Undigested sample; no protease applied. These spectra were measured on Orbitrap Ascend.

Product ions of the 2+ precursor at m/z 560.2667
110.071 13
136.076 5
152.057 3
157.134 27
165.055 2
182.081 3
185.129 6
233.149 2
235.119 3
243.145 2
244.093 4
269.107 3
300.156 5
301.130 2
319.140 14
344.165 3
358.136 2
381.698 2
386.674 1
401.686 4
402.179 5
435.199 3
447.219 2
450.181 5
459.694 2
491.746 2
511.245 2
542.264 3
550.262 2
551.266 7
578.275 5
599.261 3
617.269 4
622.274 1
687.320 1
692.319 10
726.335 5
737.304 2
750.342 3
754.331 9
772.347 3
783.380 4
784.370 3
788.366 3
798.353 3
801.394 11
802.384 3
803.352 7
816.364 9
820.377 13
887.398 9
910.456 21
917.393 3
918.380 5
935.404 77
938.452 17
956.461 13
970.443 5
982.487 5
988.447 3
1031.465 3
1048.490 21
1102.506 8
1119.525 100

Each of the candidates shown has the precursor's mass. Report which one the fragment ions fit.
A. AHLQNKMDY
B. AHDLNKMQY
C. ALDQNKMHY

Answer: C
Matches (b and y ions) = 4 for A, 4 for B and 12 for C.

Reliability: near certain
What each peak is:
ion	m/z
y1	182.081
y2	319.140
y3	450.181
y4	578.275
y5	692.319
y6	820.377
y7	935.404
y8	1048.490
b2	185.129
b3	300.156
b7	801.394
b8	938.452
y2-H2O	301.130
y6-NH3	803.352
y6-NH3++	402.179
y7-H2O	917.393
y7-NH3	918.380
y7-NH3++	459.694
y8-NH3	1031.465
b7-H2O	783.380
b7-NH3	784.370
a2	157.134
a8	910.456
precursor-H2O++	551.266
precursor	1119.525
NK internal	243.145
DQ internal	244.093
MH internal	269.107
DQN internal	358.136
NKMH internal	511.245
Imm-H	110.071
Imm-Y	136.076